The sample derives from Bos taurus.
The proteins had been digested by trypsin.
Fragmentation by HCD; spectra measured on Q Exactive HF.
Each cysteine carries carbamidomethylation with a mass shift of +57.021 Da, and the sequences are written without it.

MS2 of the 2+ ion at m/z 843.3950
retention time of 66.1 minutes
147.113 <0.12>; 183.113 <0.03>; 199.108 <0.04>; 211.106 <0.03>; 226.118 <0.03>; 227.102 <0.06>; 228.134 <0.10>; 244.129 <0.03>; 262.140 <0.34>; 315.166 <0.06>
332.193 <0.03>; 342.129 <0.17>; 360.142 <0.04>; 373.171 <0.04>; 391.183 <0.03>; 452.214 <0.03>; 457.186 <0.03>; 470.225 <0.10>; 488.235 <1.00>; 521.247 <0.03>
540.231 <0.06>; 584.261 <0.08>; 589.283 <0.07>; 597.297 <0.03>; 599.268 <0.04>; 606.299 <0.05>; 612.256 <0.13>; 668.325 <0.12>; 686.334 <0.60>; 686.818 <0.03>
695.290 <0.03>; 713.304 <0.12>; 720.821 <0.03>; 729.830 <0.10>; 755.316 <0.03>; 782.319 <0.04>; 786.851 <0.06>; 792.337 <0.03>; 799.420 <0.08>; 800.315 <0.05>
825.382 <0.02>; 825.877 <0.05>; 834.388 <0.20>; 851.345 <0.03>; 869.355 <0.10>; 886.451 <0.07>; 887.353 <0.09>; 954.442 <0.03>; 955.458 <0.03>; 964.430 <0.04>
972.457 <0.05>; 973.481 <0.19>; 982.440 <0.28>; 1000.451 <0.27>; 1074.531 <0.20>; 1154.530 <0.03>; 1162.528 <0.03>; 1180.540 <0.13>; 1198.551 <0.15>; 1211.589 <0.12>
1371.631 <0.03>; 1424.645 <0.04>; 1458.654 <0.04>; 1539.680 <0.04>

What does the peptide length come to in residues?
Its length is 15 residues.

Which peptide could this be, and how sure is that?
LNSCHTSSLPTPEDK
Assignment confidence: very high, 99%
Other possibilities: none found

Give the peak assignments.
147.113  y1
262.140  y2
391.183  y3
488.235  y4
589.283  y5
686.334  y6
799.420  y7
886.451  y8
973.481  y9
1074.531  y10
1211.589  y11
606.299  y11^2
1371.631  y12
1458.654  y13
729.830  y13^2
786.851  y14^2
228.134  b2
315.166  b3
612.256  b5
713.304  b6
1000.451  b9
1198.551  b11
1424.645  b13
1539.680  b14
244.129  y2-H2O
373.171  y3-H2O
470.225  y4-H2O
668.325  y6-H2O
597.297  y11-H2O^2
720.821  y13-H2O^2
211.106  b2-NH3
457.186  b4-H2O
695.290  b6-H2O
782.319  b7-H2O
869.355  b8-H2O
982.440  b9-H2O
1180.540  b11-H2O
584.261  a5
972.457  a9
834.388  p-H2O^2
199.108  internal PT
227.102  internal PE
342.129  internal PED
540.231  internal PTPED

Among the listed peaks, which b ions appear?
b2, b3, b5, b6, b9, b11, b13 and b14.

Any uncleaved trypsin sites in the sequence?
Zero.

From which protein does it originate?
Prolactin (PRL, P01239), residues 85 to 99 (shared; other genes: 1).

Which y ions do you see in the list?
y1, y2, y3, y4, y5, y6, y7, y8, y9, y10, y11, y12, y13 and y14.